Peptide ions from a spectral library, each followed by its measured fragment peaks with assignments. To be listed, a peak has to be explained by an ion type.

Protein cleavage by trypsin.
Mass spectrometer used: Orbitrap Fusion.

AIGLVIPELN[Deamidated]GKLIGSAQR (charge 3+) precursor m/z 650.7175
157.133;28 a2
171.112;3 internal IG
185.128;9 b2
185.165;4 internal LV-CO
199.107;1 internal PE-CO
213.160;2 internal LV
227.102;4 internal PE
242.150;15 b3
270.181;20 internal GLV
284.196;2 internal IGL
310.212;1 internal VIP
327.239;8 a4
340.186;3 internal IPE
355.233;6 b4
355.273;1 internal KLI
383.265;5 internal IGLV
426.307;4 a5
454.302;7 b5
455.214;5 internal PELN[Deamidated]
461.246;2 y4
465.280;1 y9²⁺
518.268;10 y5
539.390;1 a6
567.385;1 b6
579.335;5 y11²⁺
631.351;7 y6
640.329;4 internal PELN[Deamidated]GK
643.856;2 y12²⁺
644.712;1 p-H2O³⁺
683.377;2 y13-H2O²⁺
683.874;2 y13-NH3²⁺
692.382;100 y13²⁺
739.919;1 y14-H2O²⁺
740.417;1 y14-NH3²⁺
744.435;9 y7
748.924;39 y14²⁺
798.458;23 y15²⁺
854.997;3 y16²⁺
872.530;2 y8
883.510;37 y17²⁺
929.550;9 y9
1044.575;7 y10
1157.657;4 y11
1286.704;2 y12
1383.751;29 y13
Match confidence: 99%